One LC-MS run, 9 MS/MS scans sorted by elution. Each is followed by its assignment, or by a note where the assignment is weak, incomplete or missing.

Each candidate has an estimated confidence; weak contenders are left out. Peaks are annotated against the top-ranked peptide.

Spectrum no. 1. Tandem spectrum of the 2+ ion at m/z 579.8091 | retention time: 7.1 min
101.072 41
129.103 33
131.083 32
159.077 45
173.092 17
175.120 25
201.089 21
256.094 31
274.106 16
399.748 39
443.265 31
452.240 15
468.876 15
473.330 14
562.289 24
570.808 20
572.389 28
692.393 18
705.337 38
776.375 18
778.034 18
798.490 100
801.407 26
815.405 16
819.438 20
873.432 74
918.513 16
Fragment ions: 175.120 -> y1; 572.389 -> y5; 798.490 -> y7; 399.748 -> y7++; 443.265 -> y8++; 159.077 -> b2; 274.106 -> b3; 256.094 -> b3-H2O; 131.083 -> a2; 570.808 -> precursor-H2O++
Hits:
1. GTDSPEVVAKR (prob. 90%)
Precursor error: -0.3 ppm
Bonds covered: 5 of 10
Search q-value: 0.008
From protein: Guanylate kinase (gmk, A0A4P6HHW2)
Residues whose order the peaks leave open: G1-T2, P5-E6, V7-K10

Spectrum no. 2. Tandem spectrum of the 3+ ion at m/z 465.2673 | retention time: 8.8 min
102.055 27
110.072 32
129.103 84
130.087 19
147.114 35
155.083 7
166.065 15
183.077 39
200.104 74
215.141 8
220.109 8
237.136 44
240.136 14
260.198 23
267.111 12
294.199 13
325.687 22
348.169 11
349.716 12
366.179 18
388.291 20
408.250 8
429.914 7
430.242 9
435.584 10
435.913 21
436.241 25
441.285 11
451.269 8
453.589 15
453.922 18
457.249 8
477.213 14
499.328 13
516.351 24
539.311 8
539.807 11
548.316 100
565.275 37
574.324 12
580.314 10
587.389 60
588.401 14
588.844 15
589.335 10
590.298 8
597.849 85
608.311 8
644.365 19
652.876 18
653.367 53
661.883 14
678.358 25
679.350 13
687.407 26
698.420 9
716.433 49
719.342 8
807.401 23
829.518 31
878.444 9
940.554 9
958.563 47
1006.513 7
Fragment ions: 147.114 -> y1; 260.198 -> y2; 388.291 -> y3; 516.351 -> y4; 587.389 -> y5; 294.199 -> y5++; 716.433 -> y6; 829.518 -> y7; 958.563 -> y8; 548.316 -> y9++; 597.849 -> y10++; 661.883 -> y11++; 200.104 -> b2; 565.275 -> b5; 678.358 -> b6; 807.401 -> b7; 878.444 -> b8; 129.103 -> y1-H2O; 130.087 -> y1-NH3; 499.328 -> y4-NH3; 698.420 -> y6-H2O; 349.716 -> y6-H2O++; 940.554 -> y8-H2O; 539.311 -> y9-H2O++; 539.807 -> y9-NH3++; 588.844 -> y10-H2O++; 589.335 -> y10-NH3++; 652.876 -> y11-H2O++; 653.367 -> y11-NH3++; 183.077 -> b2-NH3; 237.136 -> VH internal; 267.111 -> HE internal; 348.169 -> VHE-H2O internal; 366.179 -> VHE internal; 441.285 -> AQKL internal; 102.055 -> Imm-E; 110.072 -> Imm-H
Hits:
1. AQVHEIEAQKLK (prob. 99%)
Precursor error: +5.4 ppm
Bonds covered: 11 of 11
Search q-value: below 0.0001
From protein: HlyD family secretion protein (C3Y92_01720, A0A4P6HHR7)
Residues whose order the peaks leave open: none

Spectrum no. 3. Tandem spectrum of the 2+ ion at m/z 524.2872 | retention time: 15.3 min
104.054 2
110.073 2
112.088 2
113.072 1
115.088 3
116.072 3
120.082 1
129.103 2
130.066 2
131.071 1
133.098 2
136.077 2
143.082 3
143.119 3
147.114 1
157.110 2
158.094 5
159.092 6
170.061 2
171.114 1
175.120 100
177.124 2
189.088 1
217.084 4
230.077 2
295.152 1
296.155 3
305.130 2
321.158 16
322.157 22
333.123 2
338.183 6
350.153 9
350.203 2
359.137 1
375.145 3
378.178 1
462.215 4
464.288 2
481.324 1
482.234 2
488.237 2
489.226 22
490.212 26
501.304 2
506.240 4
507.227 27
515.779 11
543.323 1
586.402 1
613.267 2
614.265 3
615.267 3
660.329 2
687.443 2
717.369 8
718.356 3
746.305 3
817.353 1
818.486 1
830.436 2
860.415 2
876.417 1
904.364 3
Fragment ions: 175.120 -> y1; 586.402 -> y5; 687.443 -> y6; 818.486 -> y7; 230.077 -> b2; 158.094 -> y1-NH3; 333.123 -> a3; 515.779 -> precursor-NH3++; 104.054 -> Imm-M
Hits:
1. NDMTLLGKR (prob. 90%)
Precursor error: +5.3 ppm
Bonds covered: 4 of 8
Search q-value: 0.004
From protein: Methyl-accepting chemotaxis protein (C3Y92_15745, A0A4P6HPI9)
Residues whose order the peaks leave open: N1-D2, L5-K8

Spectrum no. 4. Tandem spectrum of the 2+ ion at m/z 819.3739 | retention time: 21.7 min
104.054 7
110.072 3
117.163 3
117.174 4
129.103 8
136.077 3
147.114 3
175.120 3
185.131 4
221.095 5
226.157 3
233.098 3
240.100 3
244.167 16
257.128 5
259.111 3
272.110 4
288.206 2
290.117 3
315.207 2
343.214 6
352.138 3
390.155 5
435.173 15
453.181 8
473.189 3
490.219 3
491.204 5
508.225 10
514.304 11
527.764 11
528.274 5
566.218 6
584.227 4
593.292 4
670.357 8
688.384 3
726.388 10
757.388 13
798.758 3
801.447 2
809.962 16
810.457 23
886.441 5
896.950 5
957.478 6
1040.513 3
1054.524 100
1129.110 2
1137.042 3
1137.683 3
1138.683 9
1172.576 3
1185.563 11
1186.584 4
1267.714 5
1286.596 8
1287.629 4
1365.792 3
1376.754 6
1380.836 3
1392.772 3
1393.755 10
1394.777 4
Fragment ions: 175.120 -> y1; 343.214 -> y3; 670.357 -> y6; 757.388 -> y7; 886.441 -> y8; 957.478 -> y9; 1054.524 -> y10; 527.764 -> y10++; 1185.563 -> y11; 593.292 -> y11++; 1286.596 -> y12; 221.095 -> b2; 352.138 -> b3; 453.181 -> b4; 584.227 -> b5; 435.173 -> b4-H2O; 566.218 -> b5-H2O; 233.098 -> MT internal; 272.110 -> GMT-H2O internal; 290.117 -> GMT internal; 104.054 -> Imm-M; 136.077 -> Imm-Y
Hits:
1. YGMTMPAESPTEPAR (prob. 99%)
Precursor error: +6.5 ppm
Bonds covered: 10 of 14
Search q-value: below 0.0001
From protein: Peroxiredoxin (C3Y92_04570, A0A4P6HJC4)
Residues whose order the peaks leave open: Y1-G2, P10-E12, P13-A14

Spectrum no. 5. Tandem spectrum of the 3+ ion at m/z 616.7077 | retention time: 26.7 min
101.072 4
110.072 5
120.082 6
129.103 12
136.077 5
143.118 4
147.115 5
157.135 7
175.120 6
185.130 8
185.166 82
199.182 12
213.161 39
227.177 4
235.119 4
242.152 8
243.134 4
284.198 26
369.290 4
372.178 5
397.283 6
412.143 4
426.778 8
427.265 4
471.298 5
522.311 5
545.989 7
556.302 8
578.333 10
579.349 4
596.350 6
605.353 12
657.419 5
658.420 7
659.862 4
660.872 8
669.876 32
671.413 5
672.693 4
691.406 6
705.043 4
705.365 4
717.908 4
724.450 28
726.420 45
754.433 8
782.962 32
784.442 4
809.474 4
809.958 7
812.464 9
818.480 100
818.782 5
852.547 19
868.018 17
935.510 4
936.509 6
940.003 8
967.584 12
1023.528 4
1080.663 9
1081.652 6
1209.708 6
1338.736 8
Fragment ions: 147.115 -> y1; 471.298 -> y4; 724.450 -> y6; 852.547 -> y7; 426.778 -> y7++; 967.584 -> y8; 1080.663 -> y9; 1209.708 -> y10; 605.353 -> y10++; 1338.736 -> y11; 669.876 -> y11++; 726.420 -> y12++; 782.962 -> y13++; 522.311 -> y13+++; 818.480 -> y14++; 545.989 -> y14+++; 868.018 -> y15++; 213.161 -> b2; 284.198 -> b3; 397.283 -> b4; 129.103 -> y1-H2O; 596.350 -> y10-H2O++; 660.872 -> y11-H2O++; 717.908 -> y12-NH3++; 809.474 -> y14-H2O++; 809.958 -> y14-NH3++; 185.166 -> a2; 369.290 -> a4; 157.135 -> AL-CO internal; 185.130 -> AL internal; 199.182 -> LI-CO internal; 227.177 -> LI internal; 243.134 -> IE internal; 372.178 -> IEE internal; 101.072 -> Imm-Q
Hits:
1. LVALIEELDKPRPQVK (prob. 99%)
Precursor error: +7.2 ppm
Bonds covered: 12 of 15
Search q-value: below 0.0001
From protein: Type II and III secretion system protein (C3Y92_17055, A0A4P6HNM2)
Residues whose order the peaks leave open: P11-R12, P13-V15

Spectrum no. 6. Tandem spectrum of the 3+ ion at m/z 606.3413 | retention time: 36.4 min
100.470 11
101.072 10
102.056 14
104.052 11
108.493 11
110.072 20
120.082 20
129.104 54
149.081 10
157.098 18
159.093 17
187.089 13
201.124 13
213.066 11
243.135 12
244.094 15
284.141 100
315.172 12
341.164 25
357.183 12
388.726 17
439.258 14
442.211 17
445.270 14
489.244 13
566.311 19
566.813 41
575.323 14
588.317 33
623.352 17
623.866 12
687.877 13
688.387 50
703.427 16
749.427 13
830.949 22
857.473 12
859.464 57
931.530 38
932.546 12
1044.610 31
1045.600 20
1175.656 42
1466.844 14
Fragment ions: 575.323 -> y5; 931.530 -> y8; 1044.610 -> y9; 1175.656 -> y10; 588.317 -> y10++; 688.387 -> y12++; 830.949 -> y15++; 859.464 -> y16++; 157.098 -> b2; 129.104 -> a2; 102.056 -> Imm-E; 104.052 -> Imm-M
Hits:
1. VGGDISIMLLDKASLER (prob. 90%)
Precursor error: +14.1 ppm
Bonds covered: 7 of 16
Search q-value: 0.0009
From protein: Adenylyl-sulfate reductase subunit alpha (aprA, A0A4P6HRV0)
Residues whose order the peaks leave open: G3-I5, S6-I7, L10-K12, A13-R17

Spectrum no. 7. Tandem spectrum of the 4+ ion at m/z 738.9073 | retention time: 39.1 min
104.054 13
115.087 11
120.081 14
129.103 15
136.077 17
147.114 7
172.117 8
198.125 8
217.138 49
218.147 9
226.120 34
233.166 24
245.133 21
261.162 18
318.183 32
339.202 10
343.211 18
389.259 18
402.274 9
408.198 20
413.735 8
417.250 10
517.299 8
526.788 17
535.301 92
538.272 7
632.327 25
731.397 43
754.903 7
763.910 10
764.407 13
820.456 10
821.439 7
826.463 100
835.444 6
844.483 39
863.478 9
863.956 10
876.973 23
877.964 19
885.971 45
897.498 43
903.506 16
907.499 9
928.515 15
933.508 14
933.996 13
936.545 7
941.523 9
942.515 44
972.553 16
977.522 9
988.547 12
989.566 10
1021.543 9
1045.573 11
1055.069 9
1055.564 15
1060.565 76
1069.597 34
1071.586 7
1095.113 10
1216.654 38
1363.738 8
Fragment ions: 147.114 -> y1; 218.147 -> y2; 402.274 -> y4; 517.299 -> y5; 632.327 -> y6; 731.397 -> y7; 844.483 -> y8; 972.553 -> y9; 1069.597 -> y10; 535.301 -> y10++; 988.547 -> y19++; 1045.573 -> y20++; 1095.113 -> y21++; 1216.654 -> y23++; 903.506 -> y25+++; 245.133 -> b2; 408.198 -> b3; 764.407 -> b6; 863.478 -> b7; 977.522 -> b8; 835.444 -> b15++; 885.971 -> b16++; 942.515 -> b17++; 1055.069 -> b19++; 129.103 -> y1-H2O; 826.463 -> y8-H2O; 413.735 -> y8-H2O++; 526.788 -> y10-NH3++; 876.973 -> b16-H2O++; 933.508 -> b17-H2O++; 933.996 -> b17-NH3++; 217.138 -> a2; 198.125 -> PQ-CO internal; 226.120 -> PQ internal; 339.202 -> IPQ internal; 104.054 -> Imm-M; 136.077 -> Imm-Y; 1055.564 -> b19++ 13C
Hits:
1. MLYLDKVNPADRPGVTIPQLVDDLAAK (prob. 99%)
Precursor error: +7.1 ppm
Bonds covered: 17 of 26
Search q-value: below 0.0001
From protein: BMP family ABC transporter substrate-binding protein (C3Y92_18815, A0A4P6HPF8)
Residues whose order the peaks leave open: M1-L2, D5-K6, P9-V15, L24-A25

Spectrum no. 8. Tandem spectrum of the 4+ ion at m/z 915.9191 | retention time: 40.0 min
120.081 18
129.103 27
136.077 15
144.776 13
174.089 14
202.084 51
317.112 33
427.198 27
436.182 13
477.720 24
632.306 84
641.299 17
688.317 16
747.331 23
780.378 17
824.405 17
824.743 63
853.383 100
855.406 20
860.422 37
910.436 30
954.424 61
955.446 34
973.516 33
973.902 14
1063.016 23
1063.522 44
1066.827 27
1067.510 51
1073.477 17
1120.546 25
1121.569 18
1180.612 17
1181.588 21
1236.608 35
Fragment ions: 641.299 -> y7; 853.383 -> y9; 427.198 -> y9++; 954.424 -> y10; 477.720 -> y10++; 1067.510 -> y11; 1180.612 -> y12; 1063.016 -> y21++; 202.084 -> b2; 317.112 -> b3; 174.089 -> a2; 120.081 -> Imm-F; 1063.522 -> y21++ 13C
Hits:
1. NSDFPGEEHSFSMAPEAQTAFEALLTPDGGAKDGH (prob. 60%)

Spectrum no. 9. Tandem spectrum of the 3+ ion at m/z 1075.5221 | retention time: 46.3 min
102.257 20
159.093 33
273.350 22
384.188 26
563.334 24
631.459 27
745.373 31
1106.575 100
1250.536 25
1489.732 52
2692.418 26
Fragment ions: 1106.575 -> y9; 1489.732 -> y13; 745.373 -> y13++; 1250.536 -> b11; 384.188 -> PTGQ internal; 159.093 -> Imm-W
Hits:
1. EVGYDNVGTWEWIVSPTGQPFLMEVNTR (prob. 60%)

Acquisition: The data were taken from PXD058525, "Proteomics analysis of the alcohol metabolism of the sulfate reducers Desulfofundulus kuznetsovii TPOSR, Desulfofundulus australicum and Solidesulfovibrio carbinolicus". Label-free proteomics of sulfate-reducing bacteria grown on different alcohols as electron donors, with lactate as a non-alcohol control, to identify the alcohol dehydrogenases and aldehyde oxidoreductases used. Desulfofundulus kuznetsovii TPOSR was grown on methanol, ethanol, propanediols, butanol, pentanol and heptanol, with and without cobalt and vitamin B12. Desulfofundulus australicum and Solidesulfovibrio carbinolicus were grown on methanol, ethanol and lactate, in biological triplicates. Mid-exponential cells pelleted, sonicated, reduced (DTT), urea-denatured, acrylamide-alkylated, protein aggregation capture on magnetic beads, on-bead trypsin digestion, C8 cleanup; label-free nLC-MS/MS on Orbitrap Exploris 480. Sample conditions: material: cells; genotype: wild type; treatment: electron donor: ethanol; dose: 20 mM; medium: sulfate basal medium with cobalt and vitamin B12; time: mid-exponential phase. The protease here was trypsin. The fragmentation method was HCD, and the measurements were made on Orbitrap Exploris 480.